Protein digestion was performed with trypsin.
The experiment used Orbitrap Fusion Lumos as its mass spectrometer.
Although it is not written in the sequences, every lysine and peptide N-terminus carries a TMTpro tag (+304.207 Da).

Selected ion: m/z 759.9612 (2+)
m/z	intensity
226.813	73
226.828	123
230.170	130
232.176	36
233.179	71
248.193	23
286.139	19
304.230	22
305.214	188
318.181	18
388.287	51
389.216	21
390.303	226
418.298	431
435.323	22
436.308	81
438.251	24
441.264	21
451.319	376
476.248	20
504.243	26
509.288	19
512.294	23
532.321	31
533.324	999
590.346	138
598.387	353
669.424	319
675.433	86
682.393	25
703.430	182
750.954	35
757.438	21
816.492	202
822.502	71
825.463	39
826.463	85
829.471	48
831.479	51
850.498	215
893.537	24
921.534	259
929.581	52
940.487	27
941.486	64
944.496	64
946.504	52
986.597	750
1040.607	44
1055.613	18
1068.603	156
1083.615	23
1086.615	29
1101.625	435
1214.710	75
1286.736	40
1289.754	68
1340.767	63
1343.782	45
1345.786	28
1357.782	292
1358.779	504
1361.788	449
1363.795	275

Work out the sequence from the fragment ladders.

Precursor record: m/z 759.9612 | charge 2+ | neutral mass 1517.908 Da.

y ions, from the C-terminus, starting at water plus a proton (19.018):
y1 451.319: +432.301 = K(+304.21)
y2 598.387: +147.068 = F
y3 669.424: +71.037 = A
y4 816.492: +147.068 = F
y5 929.581: +113.089 = L/I
y6 986.597: +57.016 = G
y7 1101.625: +115.028 = a mass that would fit D
From the final y ion to the whole peptide (MH+): 417.29 = L/I with the terminal +304.21

b ladder (N-terminus first), start = proton (1.007):
b1 418.298: +417.291 = L/I with the terminal +304.21
b2 533.324: +115.026 = a mass that would fit D
b3 590.346: +57.022 = G
b4 703.430: +113.084 = L/I
b5 850.498: +147.068 = F
b6 921.534: +71.036 = A
b7 1068.603: +147.069 = F
Gap from the last b ion to MH+ - H2O: 432.30 = K(+304.21)

These singly charged ions give only part of the sequence: L[115.026]GLFAFK. Leu and Ile weigh the same, so both are written L.

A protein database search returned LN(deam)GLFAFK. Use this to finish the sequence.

N(deam) accounts for the 115.026 gap (calc. 115.027).
The whole peptide comes to 1517.910 Da, against 1517.908 measured.

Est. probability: 0.99
Identified fragments: 286.139 = int(N(deam)GL), 305.214 = tag ion, 318.181 = int(GLF), 389.216 = int(GLFA), 390.303 = a1, 418.298 = b1, 451.319 = y1, 533.324 = b2, 590.346 = b3, 598.387 = y2, 669.424 = y3, 675.433 = a4, 703.430 = b4, 750.954 = p-H2O^2, 816.492 = y4, 822.502 = a5, 850.498 = b5, 893.537 = a6, 921.534 = b6, 929.581 = y5, 986.597 = y6, 1040.607 = a7, 1068.603 = b7, 1101.625 = y7